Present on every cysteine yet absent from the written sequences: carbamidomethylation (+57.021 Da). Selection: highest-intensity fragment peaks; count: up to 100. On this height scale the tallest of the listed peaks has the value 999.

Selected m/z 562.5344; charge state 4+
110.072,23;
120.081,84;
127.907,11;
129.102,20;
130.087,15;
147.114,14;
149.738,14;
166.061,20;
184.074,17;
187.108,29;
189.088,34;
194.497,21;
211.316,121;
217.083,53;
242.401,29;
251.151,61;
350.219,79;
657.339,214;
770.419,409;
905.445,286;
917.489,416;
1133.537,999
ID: IHVNTSFTDVSEFLEHLMK
Estimated probability: 0.90
Theoretical neutral mass: 2246.1042 Da | Mass error: +1.9 ppm | Share of listed intensity explained: 49% | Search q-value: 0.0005
Peak annotations: 917.489 y7, 770.419 y6, 657.339 y5, 120.081 imm F, 350.219 b3, 251.151 b2, 217.083 int(TD), 189.088 int(TS), 187.108 int(VS), 110.072 imm H, 129.102 y1-H2O, 130.087 y1-NH3, 147.114 y1

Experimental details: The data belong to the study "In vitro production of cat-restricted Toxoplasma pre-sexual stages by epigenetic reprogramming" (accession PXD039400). Organisms in this study: Homo sapiens and Toxoplasma gondii RH. The sample: strain: RH AP2XII-1 mAID / AP2XI-2 mAID; material: infected human foreskin fibroblast cells; genotype: AP2XII-1 and AP2XI-2 conditional double knockdown (auxin-inducible degron); treatment: indole-3-acetic acid (AP2 depletion); time: 48 h; medium: DMEM with 10% fetal bovine serum. Proteins were cut into peptides with trypsin. Note that the instrument was Q Exactive HF.